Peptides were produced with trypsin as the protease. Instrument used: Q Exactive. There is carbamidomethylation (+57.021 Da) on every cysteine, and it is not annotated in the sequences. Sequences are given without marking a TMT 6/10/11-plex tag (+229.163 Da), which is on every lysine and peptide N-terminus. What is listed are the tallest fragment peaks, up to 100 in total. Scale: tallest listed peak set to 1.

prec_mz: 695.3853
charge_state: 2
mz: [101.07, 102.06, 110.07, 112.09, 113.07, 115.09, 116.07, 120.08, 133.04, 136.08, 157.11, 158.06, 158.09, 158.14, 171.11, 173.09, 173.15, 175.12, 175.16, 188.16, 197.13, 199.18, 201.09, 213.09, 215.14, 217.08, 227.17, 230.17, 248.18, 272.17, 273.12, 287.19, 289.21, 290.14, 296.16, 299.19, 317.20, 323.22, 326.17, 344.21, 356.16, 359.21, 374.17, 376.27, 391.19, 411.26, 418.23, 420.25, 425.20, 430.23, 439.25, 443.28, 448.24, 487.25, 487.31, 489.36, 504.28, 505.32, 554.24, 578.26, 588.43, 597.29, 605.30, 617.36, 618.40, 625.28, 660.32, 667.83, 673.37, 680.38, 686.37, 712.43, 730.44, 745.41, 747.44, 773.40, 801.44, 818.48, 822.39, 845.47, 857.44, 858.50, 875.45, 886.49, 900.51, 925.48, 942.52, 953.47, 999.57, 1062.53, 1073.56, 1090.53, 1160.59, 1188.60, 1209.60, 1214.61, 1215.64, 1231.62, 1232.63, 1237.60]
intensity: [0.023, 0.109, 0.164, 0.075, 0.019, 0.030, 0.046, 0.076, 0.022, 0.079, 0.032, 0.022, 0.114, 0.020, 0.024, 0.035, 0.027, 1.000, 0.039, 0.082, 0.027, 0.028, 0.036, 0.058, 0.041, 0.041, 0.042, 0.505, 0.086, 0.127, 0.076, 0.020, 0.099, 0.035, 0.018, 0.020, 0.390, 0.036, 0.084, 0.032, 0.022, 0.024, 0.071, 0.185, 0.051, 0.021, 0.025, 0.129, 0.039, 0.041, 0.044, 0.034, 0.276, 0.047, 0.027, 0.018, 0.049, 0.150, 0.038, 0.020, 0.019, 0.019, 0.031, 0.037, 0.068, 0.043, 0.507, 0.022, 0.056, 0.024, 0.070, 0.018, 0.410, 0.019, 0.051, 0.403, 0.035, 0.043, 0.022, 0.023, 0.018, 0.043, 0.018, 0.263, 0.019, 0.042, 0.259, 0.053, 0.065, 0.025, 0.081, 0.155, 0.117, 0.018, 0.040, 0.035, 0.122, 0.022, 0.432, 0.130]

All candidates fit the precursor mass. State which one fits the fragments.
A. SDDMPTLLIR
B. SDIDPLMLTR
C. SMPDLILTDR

The answer is C. Compare the matched b and y ions: 4 for A, 5 for B and 16 for C.

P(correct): 0.99
Peak assignments: Imm-R-NH3 (112.09), y1-H2O (157.11), y1-NH3 (158.09), y1 (175.12), int LT-H2O (197.13), int LI-CO (199.18), int PD (213.09), int LT (215.14), int TD (217.08), int LI (227.17), intact tag (230.17), y2-NH3 (273.12), a1 (289.21), y2 (290.14), b1 (317.20), int PDL (326.17), y3-NH3 (374.17), y3 (391.19), a2 (420.25), b2-H2O (430.23), int PDLI (439.25), b2 (448.24), y4-NH3 (487.25), y4 (504.28), y5 (617.36), b4 (660.32), precursor-H2O++ (686.37), y6-H2O (712.43), y6 (730.44), a5 (745.41), b5 (773.40), y7 (845.47), a6 (858.50), b6 (886.49), y8 (942.52), b7 (999.57), y9 (1073.56), b9 (1215.64)